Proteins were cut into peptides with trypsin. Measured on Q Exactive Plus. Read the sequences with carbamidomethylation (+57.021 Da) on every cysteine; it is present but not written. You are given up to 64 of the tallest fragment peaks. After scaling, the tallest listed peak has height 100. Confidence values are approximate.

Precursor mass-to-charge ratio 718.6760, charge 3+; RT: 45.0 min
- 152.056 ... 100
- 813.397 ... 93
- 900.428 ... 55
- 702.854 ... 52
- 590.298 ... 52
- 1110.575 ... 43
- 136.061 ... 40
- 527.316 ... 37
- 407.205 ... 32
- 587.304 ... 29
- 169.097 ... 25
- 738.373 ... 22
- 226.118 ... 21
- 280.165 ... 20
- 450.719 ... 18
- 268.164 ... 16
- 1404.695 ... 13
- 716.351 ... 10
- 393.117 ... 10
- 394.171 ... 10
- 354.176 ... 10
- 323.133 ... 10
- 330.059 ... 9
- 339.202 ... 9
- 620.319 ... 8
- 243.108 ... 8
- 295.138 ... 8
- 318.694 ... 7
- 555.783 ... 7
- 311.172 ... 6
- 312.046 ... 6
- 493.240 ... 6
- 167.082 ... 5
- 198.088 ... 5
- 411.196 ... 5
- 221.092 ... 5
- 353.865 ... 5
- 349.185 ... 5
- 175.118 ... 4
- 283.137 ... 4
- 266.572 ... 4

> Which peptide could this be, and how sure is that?
  AGNPAVAAPQS[Phospho]PLSPEGAHFR, high

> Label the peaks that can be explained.
169.097 internal-PA, 175.118 y1, 226.118 internal-PQ, 243.108 b3, 268.164 internal-PAV, 283.137 internal-NPA, 323.133 b4-NH3, 339.202 internal-PAVA, 393.117 internal-PQS[Phospho], 394.171 b5-NH3, 407.205 y7^2, 411.196 b5, 450.719 y8^2, 493.240 b6-NH3, 555.783 y10^2, 587.304 y5, 590.298 y11-H3PO4^2, 702.854 y13-H3PO4^2, 716.351 y6, 738.373 y14-H3PO4^2, 813.397 y7, 900.428 y8, 1110.575 y10, 1404.695 y13-H3PO4

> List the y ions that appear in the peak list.
y1, y5, y6, y7, y8 and y10.

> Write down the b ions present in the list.
b3 and b5.